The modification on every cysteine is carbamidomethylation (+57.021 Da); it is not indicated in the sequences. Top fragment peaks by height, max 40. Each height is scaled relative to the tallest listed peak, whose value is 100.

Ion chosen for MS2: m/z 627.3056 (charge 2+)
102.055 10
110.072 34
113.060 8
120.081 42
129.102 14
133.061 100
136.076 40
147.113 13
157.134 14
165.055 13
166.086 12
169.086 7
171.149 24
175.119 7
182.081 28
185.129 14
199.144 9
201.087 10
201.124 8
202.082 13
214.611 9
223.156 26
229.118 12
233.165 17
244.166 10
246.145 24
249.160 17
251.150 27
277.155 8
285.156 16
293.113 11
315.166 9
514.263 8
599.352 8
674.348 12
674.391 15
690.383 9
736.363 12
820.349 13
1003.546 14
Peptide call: NSLGSDYTVALN - likely
Precursor neutral mass: 1252.597 Da
Peaks accounted for: y1 = 133.061; imm. Y = 136.076; b2 = 202.082; y2-NH3 = 229.118; y2 = 246.145; b3 = 315.166; b8-H2O = 820.349

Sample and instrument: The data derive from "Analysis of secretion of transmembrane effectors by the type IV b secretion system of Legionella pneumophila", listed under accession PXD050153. The sample derives from Legionella pneumophila. Digestion of the proteins employed trypsin. Data were collected with HCD fragmentation on Q Exactive.